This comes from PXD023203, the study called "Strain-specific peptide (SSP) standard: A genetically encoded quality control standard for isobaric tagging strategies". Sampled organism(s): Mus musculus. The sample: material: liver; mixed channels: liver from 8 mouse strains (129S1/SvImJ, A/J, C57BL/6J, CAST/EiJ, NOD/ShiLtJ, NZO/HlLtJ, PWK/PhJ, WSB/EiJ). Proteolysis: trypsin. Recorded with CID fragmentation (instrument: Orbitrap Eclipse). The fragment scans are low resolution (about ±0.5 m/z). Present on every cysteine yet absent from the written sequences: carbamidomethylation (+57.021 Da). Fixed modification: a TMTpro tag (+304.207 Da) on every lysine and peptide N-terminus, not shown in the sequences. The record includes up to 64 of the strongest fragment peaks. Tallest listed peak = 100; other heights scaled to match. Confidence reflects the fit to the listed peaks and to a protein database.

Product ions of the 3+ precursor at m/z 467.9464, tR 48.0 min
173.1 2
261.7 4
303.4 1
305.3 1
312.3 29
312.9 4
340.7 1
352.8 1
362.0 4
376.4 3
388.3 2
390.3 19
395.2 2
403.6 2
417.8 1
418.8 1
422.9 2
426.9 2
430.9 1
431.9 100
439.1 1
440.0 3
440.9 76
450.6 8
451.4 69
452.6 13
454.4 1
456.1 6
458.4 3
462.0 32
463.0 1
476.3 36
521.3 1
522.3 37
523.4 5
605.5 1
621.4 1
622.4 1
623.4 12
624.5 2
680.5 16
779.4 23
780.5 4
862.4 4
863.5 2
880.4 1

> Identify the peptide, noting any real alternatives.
{"YPDVTAK": "99%"}

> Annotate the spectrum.
y2 2+ = 261.7 | y3 2+ = 312.3 | y4 2+ = 362.0 | b4 2+ = 390.3 | b5-H2O 2+ = 431.9 | b5 2+ = 440.9 | y1 = 451.4 | p-H2O 3+ = 462.0 | b6 2+ = 476.3 | y2 = 522.3 | y2 isotope = 523.4 | y3 = 623.4 | y3 isotope = 624.5 | b3 = 680.5 | b4 = 779.4 | b4 isotope = 780.5 | b5-H2O = 862.4 | b5-H2O isotope = 863.5

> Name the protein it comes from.
Cytochrome P450 2C38 (Cyp2c38, P56655), residues 316 to 322 (other genes whose proteins hold it: 2).

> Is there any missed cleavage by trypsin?
None present.